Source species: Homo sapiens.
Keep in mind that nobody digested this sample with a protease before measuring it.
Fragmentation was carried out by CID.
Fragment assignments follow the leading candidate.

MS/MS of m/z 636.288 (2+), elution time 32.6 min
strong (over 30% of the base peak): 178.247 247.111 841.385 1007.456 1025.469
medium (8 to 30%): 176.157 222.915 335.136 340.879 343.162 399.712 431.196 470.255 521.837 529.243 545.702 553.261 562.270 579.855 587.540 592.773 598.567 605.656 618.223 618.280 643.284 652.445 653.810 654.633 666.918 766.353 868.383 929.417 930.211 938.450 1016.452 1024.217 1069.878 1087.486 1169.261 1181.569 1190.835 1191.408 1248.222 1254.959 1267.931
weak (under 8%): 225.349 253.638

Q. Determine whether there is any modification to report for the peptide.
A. No.

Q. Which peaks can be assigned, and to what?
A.
m/z 247.111: y(2)
m/z 431.196: y(4)
m/z 766.353: y(7)
m/z 929.417: y(8)
m/z 1016.452: y(9)
m/z 1087.486: y(10)
m/z 592.773: y(11)(2+)
m/z 343.162: b(4)
m/z 643.284: b(6)
m/z 841.385: b(8)
m/z 1025.469: b(10)
m/z 1007.456: b(10)-H2O

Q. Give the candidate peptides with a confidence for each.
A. SPASYHPTPSPM
P(correct): 0.99
Next best: none close

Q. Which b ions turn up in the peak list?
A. b4, b6, b8 and b10.

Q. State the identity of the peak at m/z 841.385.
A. Assignment for m/z 841.385: b(8), i.e. the first 8 residues (SPASYHPT), charge 1+.